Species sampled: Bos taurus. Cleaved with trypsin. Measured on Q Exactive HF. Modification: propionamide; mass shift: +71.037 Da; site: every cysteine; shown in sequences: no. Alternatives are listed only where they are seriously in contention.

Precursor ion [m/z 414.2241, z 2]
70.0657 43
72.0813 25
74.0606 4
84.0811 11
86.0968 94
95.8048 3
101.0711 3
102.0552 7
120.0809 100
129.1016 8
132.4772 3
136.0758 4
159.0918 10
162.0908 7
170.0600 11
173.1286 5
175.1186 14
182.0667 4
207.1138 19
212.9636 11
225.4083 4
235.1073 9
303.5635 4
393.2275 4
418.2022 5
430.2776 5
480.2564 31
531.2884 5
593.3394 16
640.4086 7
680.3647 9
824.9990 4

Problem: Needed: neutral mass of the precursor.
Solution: 826.434 Da, obtained as 2 × (m/z − 1.00728).

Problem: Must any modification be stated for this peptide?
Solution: No, nothing to report.

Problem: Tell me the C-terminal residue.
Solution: Arginine, written R.

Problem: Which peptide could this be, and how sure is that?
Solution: FSISFAR (0.95)

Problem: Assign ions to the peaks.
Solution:
y1: 175.1186
y3: 393.2275
y4: 480.2564
y5: 593.3394
y6: 680.3647
b2: 235.1073
a2: 207.1138
imm. L/I: 86.0968
imm. F: 120.0809

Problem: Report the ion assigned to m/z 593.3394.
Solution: m/z 593.3394 = y5; the last 5 residues (ISFAR), charge 1+.

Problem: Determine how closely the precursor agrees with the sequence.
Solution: m/z (calc) = 414.2241; error = -0.1 ppm.

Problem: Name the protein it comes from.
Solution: Inositol hexakisphosphate and diphosphoinositol-pentakisphosphate kinase (PPIP5K2, A0A3Q1M2A3), residues 1130 to 1136.